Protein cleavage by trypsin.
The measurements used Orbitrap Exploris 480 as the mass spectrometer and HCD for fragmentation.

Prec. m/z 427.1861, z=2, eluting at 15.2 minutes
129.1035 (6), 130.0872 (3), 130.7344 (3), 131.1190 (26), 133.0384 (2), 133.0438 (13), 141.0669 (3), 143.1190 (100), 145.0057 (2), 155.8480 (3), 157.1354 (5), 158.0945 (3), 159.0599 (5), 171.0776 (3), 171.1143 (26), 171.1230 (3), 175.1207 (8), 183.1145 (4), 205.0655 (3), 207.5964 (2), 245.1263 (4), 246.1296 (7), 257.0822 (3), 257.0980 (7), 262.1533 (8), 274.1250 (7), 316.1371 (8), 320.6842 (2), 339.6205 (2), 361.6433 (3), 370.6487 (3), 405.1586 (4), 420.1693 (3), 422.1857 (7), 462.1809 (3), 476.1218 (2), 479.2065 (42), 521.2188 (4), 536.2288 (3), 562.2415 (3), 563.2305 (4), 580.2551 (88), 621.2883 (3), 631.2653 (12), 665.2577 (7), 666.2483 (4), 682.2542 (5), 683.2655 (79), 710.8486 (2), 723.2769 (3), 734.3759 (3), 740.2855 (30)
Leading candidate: LC[Carbamidomethyl]TGC[Carbamidomethyl]SR (confidence 0.99)
Formula: C31H56N12O12S2; Calculated monoisotopic mass: 852.3582 Da; Precursor mass error: -0.7 ppm; Matched intensity: 40%; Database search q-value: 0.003; Termini: one end was not made by the enzyme; Order not fixed by the main ion series: none
Assigned peaks:
129.1035 6 ?
130.0872 3 ?
130.7344 3 ?
131.1190 26 ?
133.0384 2 ?
133.0438 13 imm. C(cam)
141.0669 3 ?
143.1190 100 ?
145.0057 2 ?
155.8480 3 ?
157.1354 5 ?
158.0945 3 y1-NH3
159.0599 5 ?
171.0776 3 ?
171.1143 26 ?
171.1230 3 ?
175.1207 8 y1
183.1145 4 ?
205.0655 3 ?
207.5964 2 ?
245.1263 4 y2-NH3
246.1296 7 a2
257.0822 3 ?
257.0980 7 ?
262.1533 8 y2
274.1250 7 b2
316.1371 8 ?
320.6842 2 ?
339.6205 2 ?
361.6433 3 y6-H2O(2+)
370.6487 3 y6(2+)
405.1586 4 y3-NH3
420.1693 3 ?
422.1857 7 y3
462.1809 3 y4-NH3
476.1218 2 ?
479.2065 42 y4
521.2188 4 ?
536.2288 3 ?
562.2415 3 y5-H2O
563.2305 4 y5-NH3
580.2551 88 y5
621.2883 3 ?
631.2653 12 ?
665.2577 7 ?
666.2483 4 ?
682.2542 5 ?
683.2655 79 ?
710.8486 2 ?
723.2769 3 ?
734.3759 3 ?
740.2855 30 y6